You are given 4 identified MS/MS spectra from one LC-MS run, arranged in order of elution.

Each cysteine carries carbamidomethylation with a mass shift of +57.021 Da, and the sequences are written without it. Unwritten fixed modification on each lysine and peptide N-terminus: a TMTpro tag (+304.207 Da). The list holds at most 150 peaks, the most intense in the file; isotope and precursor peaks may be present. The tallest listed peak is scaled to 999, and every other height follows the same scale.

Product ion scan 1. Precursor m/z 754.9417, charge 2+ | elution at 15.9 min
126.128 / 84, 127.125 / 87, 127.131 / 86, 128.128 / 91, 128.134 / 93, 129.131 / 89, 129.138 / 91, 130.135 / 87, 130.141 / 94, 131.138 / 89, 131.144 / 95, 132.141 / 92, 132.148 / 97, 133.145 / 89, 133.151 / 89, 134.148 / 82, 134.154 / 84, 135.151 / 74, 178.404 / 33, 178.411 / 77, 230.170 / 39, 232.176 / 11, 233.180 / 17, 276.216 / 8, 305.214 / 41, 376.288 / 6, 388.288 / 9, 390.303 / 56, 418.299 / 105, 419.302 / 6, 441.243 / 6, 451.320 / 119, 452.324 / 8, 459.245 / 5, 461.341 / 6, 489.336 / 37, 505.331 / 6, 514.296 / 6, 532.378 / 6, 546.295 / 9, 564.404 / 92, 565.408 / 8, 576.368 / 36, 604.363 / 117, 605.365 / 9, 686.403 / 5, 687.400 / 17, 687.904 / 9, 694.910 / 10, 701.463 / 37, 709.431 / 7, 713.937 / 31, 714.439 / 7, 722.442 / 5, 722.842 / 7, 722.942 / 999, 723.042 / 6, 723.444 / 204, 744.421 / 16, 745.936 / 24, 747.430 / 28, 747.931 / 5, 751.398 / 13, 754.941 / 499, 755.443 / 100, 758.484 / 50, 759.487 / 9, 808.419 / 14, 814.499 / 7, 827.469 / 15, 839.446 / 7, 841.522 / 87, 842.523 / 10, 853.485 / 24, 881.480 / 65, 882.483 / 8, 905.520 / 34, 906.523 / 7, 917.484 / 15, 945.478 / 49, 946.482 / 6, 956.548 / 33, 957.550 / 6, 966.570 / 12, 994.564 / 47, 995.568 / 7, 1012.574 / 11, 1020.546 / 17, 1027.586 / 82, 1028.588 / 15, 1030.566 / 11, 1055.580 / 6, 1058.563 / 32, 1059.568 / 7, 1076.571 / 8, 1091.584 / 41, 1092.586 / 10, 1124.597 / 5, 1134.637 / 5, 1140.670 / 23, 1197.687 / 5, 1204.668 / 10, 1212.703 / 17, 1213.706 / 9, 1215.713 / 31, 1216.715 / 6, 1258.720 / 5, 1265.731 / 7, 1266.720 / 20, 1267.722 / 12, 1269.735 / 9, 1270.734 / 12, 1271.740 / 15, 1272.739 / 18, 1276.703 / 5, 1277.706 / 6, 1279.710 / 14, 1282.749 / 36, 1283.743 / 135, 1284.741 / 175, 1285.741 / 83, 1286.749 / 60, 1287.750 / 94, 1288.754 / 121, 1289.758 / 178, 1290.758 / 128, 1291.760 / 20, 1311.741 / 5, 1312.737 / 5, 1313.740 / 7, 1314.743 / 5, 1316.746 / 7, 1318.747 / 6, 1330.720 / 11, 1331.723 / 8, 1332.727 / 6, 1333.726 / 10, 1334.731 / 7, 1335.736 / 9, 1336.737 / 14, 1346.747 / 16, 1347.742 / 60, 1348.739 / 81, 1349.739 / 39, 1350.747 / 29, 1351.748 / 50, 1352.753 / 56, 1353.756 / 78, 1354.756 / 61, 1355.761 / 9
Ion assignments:
722.94 prec-64^2
754.94 prec^2
723.44 prec-64^2 M+1
451.32 y1
604.36 b3
418.30 b1
755.44 prec^2 M+1
132.15 tag reporter
131.14 tag reporter
130.14 tag reporter
128.13 tag reporter
132.14 tag reporter
564.40 y2
128.13 tag reporter
129.14 tag reporter
129.13 tag reporter
131.14 tag reporter
133.15 tag reporter
133.15 tag reporter
130.14 tag reporter
127.13 tag reporter
841.52 y5-64
127.13 tag reporter
134.15 tag reporter
126.13 tag reporter
134.15 tag reporter
1027.59 y7-64
135.15 tag reporter
881.48 b6-64
390.30 a1
758.48 y4
945.48 b6
994.56 b7-64
1091.58 y7
305.21 intact tag
701.46 y3
489.34 b2
576.37 a3
905.52 y5
956.55 y6-64
1058.56 b7
745.94 prec-18^2
687.40 b4-64
1020.55 y6
744.42 b5-64
917.48 a6
1028.59 y7-64 M+1
808.42 b5
751.40 b4
1030.57 a7
1092.59 y7 M+1
842.52 y5-64 M+1
546.30 y7^2
605.37 b3 M+1
759.49 y4 M+1
565.41 y2 M+1
882.48 b6-64 M+1
452.32 y1 M+1
995.57 b7-64 M+1
1059.57 b7 M+1
906.52 y5 M+1
514.30 y7-64^2
461.34 a2
946.48 b6 M+1
957.55 y6-64 M+1
419.30 b1 M+1
Proposed peptides:
  IADM[Oxidation]GHLK (confident, 99%)
Share of listed intensity explained: 68% | Species: Homo sapiens

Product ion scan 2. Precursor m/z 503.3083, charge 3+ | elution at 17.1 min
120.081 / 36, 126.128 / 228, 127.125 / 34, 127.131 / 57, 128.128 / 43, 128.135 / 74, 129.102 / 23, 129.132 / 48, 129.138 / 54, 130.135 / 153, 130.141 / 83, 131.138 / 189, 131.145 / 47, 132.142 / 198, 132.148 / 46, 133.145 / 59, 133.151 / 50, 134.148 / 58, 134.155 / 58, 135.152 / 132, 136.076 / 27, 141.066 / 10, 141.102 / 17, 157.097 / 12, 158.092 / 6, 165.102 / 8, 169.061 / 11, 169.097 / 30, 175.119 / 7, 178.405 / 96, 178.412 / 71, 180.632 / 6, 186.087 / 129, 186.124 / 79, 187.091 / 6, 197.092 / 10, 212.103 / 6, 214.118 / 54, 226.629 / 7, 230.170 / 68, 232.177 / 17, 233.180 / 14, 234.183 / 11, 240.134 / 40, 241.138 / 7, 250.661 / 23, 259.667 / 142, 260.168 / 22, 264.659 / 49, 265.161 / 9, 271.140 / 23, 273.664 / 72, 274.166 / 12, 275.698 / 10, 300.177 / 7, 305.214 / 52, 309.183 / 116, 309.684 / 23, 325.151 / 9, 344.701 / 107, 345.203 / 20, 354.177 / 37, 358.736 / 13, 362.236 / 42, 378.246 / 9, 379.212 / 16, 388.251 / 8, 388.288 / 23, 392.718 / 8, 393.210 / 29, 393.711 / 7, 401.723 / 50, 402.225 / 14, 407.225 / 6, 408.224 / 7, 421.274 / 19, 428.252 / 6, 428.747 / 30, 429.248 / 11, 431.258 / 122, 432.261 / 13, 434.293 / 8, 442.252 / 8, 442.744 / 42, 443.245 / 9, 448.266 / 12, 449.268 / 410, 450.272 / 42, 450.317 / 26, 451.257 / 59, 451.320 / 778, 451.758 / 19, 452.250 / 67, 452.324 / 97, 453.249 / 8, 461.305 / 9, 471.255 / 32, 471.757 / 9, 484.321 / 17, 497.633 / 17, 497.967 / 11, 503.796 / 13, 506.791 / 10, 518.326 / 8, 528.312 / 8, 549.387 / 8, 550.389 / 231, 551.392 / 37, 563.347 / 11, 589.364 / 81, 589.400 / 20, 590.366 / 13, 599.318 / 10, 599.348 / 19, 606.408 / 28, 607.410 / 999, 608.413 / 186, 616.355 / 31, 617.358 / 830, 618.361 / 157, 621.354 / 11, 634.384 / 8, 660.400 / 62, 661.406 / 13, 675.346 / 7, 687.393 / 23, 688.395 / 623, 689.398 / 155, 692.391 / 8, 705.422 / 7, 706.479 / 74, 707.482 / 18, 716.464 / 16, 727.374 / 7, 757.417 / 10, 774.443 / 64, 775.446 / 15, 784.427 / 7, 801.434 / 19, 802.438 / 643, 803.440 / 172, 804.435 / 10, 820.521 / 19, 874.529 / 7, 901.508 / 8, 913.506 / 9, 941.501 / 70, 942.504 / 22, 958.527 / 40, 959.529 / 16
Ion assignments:
607.41 y3
617.36 b4
451.32 y1
802.44 b6
688.40 b5
449.27 b2
550.39 y2
126.13 tag reporter
132.14 tag reporter
131.14 tag reporter
608.41 y3 M+1
803.44 b6 M+1
618.36 b4 M+1
689.40 b5 M+1
130.14 tag reporter
135.15 tag reporter
186.09 int. AN
431.26 b2-18
452.32 y1 M+1
130.14 tag reporter
589.36 a4
186.12 int. NV-28
706.48 y4
128.14 tag reporter
941.50 b8-17
774.44 a6
660.40 a5
133.15 tag reporter
134.15 tag reporter
134.16 tag reporter
127.13 tag reporter
214.12 int. NV
129.14 tag reporter
305.21 intact tag
133.15 tag reporter
129.13 tag reporter
131.15 tag reporter
132.15 tag reporter
128.13 tag reporter
362.24 b1
450.27 b2 M+1
240.13 int. PAA
958.53 b8
354.18 int. PAAN
551.39 y2 M+1
127.13 tag reporter
169.10 int. PA
129.10 int. VG-28
271.14 int. NVG
942.50 b8-17 M+1
589.40 y3-18
599.35 b4-18
820.52 y5
421.27 a2
707.48 y4 M+1
497.63 prec-17^3
141.10 int. PA-28
959.53 b8 M+1
775.45 a6 M+1
661.41 a5 M+1
432.26 b2-18 M+1
590.37 a4 M+1
157.10 int. VG
497.97 prec-17^3 M+1
275.70 y2^2
528.31 b3-18
901.51 b7
434.29 y1-17
518.33 a3
453.25 int. PAANV
784.43 b6-18
241.14 int. PAA M+1
874.53 y6-17
158.09 int. AN-28
187.09 int. AN M+1
Proposed peptides:
  GSPAANVGVK (confident, 99%)
Share of listed intensity explained: 82% | Species: Bos taurus

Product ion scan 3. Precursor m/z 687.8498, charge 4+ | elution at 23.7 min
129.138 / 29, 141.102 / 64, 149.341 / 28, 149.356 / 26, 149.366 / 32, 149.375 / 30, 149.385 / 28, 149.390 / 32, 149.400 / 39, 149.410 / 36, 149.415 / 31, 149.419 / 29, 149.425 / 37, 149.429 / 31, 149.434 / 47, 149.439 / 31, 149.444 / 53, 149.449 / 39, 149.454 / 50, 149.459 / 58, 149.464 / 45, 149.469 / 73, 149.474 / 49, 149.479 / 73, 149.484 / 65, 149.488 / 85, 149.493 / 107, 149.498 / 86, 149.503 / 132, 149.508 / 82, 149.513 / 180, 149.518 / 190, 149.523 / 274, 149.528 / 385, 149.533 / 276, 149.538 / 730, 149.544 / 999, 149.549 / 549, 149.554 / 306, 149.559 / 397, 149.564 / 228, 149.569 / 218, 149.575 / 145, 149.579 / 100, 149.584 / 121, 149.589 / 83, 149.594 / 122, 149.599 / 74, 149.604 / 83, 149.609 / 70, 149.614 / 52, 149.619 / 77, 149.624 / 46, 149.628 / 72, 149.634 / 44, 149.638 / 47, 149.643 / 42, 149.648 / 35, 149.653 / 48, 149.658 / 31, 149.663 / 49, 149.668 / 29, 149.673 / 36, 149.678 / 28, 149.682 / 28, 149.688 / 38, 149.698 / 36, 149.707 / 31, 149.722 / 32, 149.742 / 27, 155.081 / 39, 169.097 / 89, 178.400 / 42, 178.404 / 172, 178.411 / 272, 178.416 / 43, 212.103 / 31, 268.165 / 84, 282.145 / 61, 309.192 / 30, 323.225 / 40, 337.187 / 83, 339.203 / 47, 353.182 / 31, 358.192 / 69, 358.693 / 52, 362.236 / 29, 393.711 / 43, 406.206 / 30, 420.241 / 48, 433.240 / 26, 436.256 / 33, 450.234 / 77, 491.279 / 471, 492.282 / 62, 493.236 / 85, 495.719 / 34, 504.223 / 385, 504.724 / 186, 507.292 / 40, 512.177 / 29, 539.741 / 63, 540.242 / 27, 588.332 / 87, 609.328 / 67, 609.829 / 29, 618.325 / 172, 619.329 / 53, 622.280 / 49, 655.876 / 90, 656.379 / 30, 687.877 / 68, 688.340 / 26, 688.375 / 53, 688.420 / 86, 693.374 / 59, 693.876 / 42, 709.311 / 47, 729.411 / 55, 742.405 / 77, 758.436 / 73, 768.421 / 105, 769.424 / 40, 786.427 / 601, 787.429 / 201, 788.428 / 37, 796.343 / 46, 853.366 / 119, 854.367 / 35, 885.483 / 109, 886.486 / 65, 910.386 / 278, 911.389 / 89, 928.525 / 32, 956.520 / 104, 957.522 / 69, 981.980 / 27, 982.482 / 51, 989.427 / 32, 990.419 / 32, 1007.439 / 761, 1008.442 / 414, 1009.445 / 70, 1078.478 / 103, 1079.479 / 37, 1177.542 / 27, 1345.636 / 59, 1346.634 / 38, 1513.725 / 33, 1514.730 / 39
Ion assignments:
1007.44 y11
786.43 b5
491.28 b2
1008.44 y11 M+1
504.22 y11^2
910.39 y10
787.43 b5 M+1
504.72 y11^2 M+1
853.37 y9
768.42 b5-18
1078.48 y12
911.39 y10 M+1
588.33 b3
493.24 y5
268.17 int. PAV
337.19 int. PAPA
450.23 int. PPSPA
758.44 a5
1009.45 y11 M+2
539.74 y12^2
492.28 b2 M+1
282.15 int. PPS
1345.64 y15
982.48 y22^2 M+1
622.28 y6
339.20 int. APAV
709.31 y7
796.34 y8
507.29 int. PAPAVA
769.42 b5-18 M+1
1514.73 y17 M+1
1346.63 y15 M+1
1079.48 y12 M+1
788.43 b5 M+2
854.37 y9 M+1
436.26 int. PAPAV
1513.73 y17
990.42 y11-17
989.43 y11-18
353.18 int. PSPA
212.10 int. PGG
406.21 y4
129.14 tag reporter
362.24 b1
981.98 y22^2
1177.54 y13
540.24 y12^2 M+1
Proposed peptides:
  GEPPTPPSPAPAPAVAPGGSSESSSGR (confident, 99%)
Share of listed intensity explained: 35% | Species: Homo sapiens

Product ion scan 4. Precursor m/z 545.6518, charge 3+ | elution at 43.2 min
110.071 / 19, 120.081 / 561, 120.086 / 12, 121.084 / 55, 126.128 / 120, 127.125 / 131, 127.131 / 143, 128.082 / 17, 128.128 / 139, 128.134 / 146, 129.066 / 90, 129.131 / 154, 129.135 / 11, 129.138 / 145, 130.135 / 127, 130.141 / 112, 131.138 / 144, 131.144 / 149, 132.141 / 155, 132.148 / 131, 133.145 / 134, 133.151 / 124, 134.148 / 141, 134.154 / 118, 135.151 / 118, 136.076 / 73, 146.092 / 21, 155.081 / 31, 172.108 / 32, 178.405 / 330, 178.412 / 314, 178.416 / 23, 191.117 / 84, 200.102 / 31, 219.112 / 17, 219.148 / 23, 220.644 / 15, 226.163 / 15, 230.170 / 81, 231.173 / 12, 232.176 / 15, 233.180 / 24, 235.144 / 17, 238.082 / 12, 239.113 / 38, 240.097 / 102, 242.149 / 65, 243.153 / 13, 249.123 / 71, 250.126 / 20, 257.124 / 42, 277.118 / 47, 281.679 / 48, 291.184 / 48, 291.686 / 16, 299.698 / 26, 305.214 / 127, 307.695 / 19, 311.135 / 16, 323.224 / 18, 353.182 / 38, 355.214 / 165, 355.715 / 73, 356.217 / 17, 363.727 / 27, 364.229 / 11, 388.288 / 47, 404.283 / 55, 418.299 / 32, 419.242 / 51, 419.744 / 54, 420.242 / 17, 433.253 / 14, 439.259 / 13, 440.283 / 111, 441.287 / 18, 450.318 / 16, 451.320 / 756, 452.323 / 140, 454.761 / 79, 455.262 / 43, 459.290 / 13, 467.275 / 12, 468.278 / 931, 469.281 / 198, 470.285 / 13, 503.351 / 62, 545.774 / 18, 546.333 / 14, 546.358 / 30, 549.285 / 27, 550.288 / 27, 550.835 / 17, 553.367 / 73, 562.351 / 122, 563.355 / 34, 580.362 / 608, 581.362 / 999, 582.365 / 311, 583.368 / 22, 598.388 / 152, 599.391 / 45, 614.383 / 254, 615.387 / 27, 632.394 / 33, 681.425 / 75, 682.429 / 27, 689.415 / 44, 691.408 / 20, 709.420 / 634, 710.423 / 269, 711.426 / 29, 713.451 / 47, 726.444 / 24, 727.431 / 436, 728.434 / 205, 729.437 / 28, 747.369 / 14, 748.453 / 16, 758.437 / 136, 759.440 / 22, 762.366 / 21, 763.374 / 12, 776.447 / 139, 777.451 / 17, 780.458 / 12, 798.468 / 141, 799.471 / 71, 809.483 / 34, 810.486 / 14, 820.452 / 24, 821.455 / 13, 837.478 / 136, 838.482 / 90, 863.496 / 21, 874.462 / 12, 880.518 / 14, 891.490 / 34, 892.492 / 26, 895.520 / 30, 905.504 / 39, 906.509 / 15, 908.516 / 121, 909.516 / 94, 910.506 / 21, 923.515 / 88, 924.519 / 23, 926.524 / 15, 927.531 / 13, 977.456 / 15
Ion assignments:
581.36 b2
468.28 b1
451.32 y1
709.42 b3
580.36 y2
120.08 imm. F
727.43 y3
582.37 b2 M+1
710.42 b3 M+1
728.43 y3 M+1
469.28 b1 M+1
355.21 y3-18^2
132.14 tag reporter
129.13 tag reporter
131.14 tag reporter
128.13 tag reporter
129.14 tag reporter
131.14 tag reporter
127.13 tag reporter
134.15 tag reporter
798.47 y4
452.32 y1 M+1
128.13 tag reporter
837.48 b4
133.15 tag reporter
132.15 tag reporter
127.13 tag reporter
305.21 intact tag
130.14 tag reporter
133.15 tag reporter
562.35 y2-18
908.52 b5
126.13 tag reporter
135.15 tag reporter
134.15 tag reporter
130.14 tag reporter
440.28 a1
909.52 b5 M+1
838.48 b4 M+1
191.12 int. AF-28
454.76 y5-18^2
681.43 a3
355.72 y3-18^2 M+1
553.37 a2
136.08 imm. Y
249.12 int. FE-28
799.47 y4 M+1
242.15 int. LQ
121.08 imm. F M+1
281.68 y2-18^2
277.12 int. FE
455.26 y5-18^2 M+1
257.12 int. QQ
891.49 b5-17
563.36 y2-18 M+1
809.48 a4
172.11 int. QA-28
200.10 int. QA
711.43 b3 M+2
729.44 y3 M+2
682.43 a3 M+1
892.49 b5-17 M+1
820.45 b4-17
583.37 b2 M+2
250.13 int. FE-28 M+1
691.41 b3-18
441.29 a1 M+1
356.22 y3-18^2 M+2
219.11 int. AF
926.52 y5
226.16 y1^2
810.49 a4 M+1
880.52 a5
243.15 int. LQ M+1
821.46 b4-17 M+1
470.29 b1 M+2
927.53 y5 M+1
780.46 y4-18
129.14 tag reporter
Proposed peptides:
  YLQQAFEK (confident, 99%)
Share of listed intensity explained: 78% | Species: Homo sapiens

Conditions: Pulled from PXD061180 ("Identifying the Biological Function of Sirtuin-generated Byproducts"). Origin (species): Homo sapiens. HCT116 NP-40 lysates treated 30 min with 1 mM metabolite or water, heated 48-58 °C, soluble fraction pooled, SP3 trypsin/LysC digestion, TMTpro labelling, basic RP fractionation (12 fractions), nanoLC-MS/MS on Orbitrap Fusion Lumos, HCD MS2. The sample: strain: HCT116; material: cell lysate; extract: soluble fraction after 48-58 °C heat gradient; multiplexed treatments: water control, O-acetyl-ADP-ribose, ADP-ribose, nicotinamide, NAD, AMP (1 mM each). Proteins were proteolysed with trypsin. Mass spectrometer Orbitrap Fusion Lumos, fragmentation HCD.